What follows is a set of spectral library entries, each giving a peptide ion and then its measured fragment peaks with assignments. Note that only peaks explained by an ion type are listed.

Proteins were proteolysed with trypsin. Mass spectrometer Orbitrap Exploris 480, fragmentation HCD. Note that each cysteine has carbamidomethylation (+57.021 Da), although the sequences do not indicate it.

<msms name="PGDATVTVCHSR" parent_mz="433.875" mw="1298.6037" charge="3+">
<mz>110.071 127.086 133.043 155.081 173.056 173.093 173.128 175.119 187.071 200.109 201.123 244.093 262.152 270.108 271.610 280.124 288.120 298.097 329.658 341.145 345.140 380.182 382.184 399.210 424.181 427.872 429.717 442.193 480.239 513.268 515.757 523.251 541.260 559.240 592.775 601.783 624.299 642.310 658.308 741.349 742.333 759.356 858.424 959.474</mz>
<intensity>0.17 0.10 0.16 0.14 0.04 0.04 0.35 0.12 0.04 0.08 0.18 0.10 0.18 0.34 0.05 0.21 0.05 0.06 0.06 0.17 0.10 0.19 0.04 0.35 0.30 0.04 0.08 0.25 0.06 0.04 0.06 0.12 0.12 1.00 0.05 0.13 0.17 0.09 0.51 0.06 0.06 0.92 0.24 0.09</intensity>
<assignment>"immonium H" "a2" "immonium C(cam)" "b2" "internal GD" "internal AT" "internal TV-CO" "y1" "internal DA" "y3²⁺" "internal TV" "internal GDA" "y2" "b3" "y4-NH3²⁺" "y4²⁺" "internal DAT" "internal CH" "y5²⁺" "b4" "internal GDAT" "y6²⁺" "y3-NH3" "y3" "b5-H2O" "parent-H2O³⁺" "y7²⁺" "b5" "y8²⁺" "a6" "y9²⁺" "b6-H2O" "b6" "y4" "y11-H2O²⁺" "y11²⁺" "b7-H2O" "b7" "y5" "y6-H2O" "y6-NH3" "y6" "y7" "y8"</assignment>
</msms>
Est. probability: 0.99